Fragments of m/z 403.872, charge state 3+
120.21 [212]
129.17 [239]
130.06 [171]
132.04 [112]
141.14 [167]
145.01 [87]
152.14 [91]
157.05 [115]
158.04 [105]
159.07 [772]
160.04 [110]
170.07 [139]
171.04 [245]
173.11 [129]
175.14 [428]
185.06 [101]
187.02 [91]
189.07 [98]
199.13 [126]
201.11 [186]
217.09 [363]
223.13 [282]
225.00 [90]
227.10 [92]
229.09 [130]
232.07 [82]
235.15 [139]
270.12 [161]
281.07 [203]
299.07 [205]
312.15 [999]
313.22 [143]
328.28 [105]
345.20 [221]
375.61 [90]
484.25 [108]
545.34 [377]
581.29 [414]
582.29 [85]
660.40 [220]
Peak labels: 175.14 [y1+ +R] | 312.15 [y2+ +H] | 484.25 [y4+ +GD] | 581.29 [y5+ +P] | 217.09 [b2+ +TD] | 199.13 [b2-H2O+] | 189.07 [a2+] | 159.07 [imm(W)] | 582.29 [y5+ 13C]
Top candidate: TDLLWPGDHR
How sure: 0.98
Runners-up: none found
Theoretical neutral mass: 1208.5938 Da
Share of listed intensity explained: 41%
Cleavages seen: 5 of 9
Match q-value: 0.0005
Protein: 3-carboxy-cis,cis-muconate cycloisomerase (MSMEI_2541, I7G8W1)
Residues: 2-11
Neutral mass: 1208.594 Da
Order taken from the database: T1-D2, L3-W5, G7-D8

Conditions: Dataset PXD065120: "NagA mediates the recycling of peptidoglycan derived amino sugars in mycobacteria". Material from Mycolicibacterium smegmatis was analysed. Recorded for this sample: material: whole cells; medium: Middlebrook 7H9; time: mid-exponential phase (OD600 0.8); genotype: nagA deletion mutant. Proteins were cut into peptides with trypsin. Analysis was carried out on Orbitrap Fusion. Fragment m/z values are accurate only to about 0.5.